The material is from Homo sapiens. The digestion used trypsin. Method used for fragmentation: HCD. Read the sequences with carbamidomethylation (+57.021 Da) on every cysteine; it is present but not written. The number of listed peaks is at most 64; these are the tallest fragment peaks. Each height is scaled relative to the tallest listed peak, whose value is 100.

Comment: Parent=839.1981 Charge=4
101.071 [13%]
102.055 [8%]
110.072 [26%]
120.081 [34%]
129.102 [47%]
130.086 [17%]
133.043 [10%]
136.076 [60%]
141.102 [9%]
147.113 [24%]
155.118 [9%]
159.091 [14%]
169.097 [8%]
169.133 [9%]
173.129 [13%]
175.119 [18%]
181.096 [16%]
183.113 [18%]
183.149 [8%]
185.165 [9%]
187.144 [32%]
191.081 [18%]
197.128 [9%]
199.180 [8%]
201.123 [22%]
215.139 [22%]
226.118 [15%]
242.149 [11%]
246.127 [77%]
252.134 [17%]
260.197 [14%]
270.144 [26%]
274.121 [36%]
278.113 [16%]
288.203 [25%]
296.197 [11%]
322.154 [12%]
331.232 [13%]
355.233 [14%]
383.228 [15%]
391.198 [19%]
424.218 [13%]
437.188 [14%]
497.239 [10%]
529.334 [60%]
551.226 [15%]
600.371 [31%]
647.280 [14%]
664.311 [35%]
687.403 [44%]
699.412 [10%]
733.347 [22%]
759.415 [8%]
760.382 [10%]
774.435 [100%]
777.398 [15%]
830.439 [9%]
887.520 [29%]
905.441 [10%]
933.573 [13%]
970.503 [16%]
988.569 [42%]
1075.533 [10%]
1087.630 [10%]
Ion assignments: 147.11 [y1 +K] | 260.20 [y2 +I] | 331.23 [y3 +A] | 529.33 [y5 +PT] | 600.37 [y6 +A] | 687.40 [y7 +S] | 774.44 [y8 +S] | 887.52 [y9 +L] | 988.57 [y10 +T] | 1087.63 [y11 +V] | 274.12 [b2 +CI] | 437.19 [b3 +Y] | 551.23 [b4 +N] | 664.31 [b5 +L] | 777.40 [b6 +L] | 129.10 [y1-H2O] | 130.09 [y1-NH3] | 647.28 [b5-NH3] | 133.04 [a1] | 246.13 [a2] | 141.10 [internal-PA-CO] | 169.10 [internal-PA] | 173.13 [internal-VT-CO] | 183.11 [internal-VT-H2O] | 187.14 [internal-TL-CO] | 197.13 [internal-TL-H2O] | 201.12 [internal-VT] | 215.14 [internal-TL] | 242.15 [internal-LQ] | 252.13 [internal-APT-H2O] | 270.14 [internal-APT] | 278.11 [internal-YN] | 355.23 [internal-LLQ] | 383.23 [internal-PTAI] | 391.20 [internal-IYN] | 101.07 [immonium Q] | 102.06 [immonium E] | 136.08 [immonium Y]
Candidate peptides:
1. CIYNLLQSSSPAVKYEAAGTLVTLSSAPTAIK [99%]
Chemical formula: C149H245N37O48S
Explained intensity: 73%
Organism: Homo sapiens
Measured neutral mass: 3352.763 Da
Residues whose order the peaks leave open: C1-I2, Q7-L21, P28-T29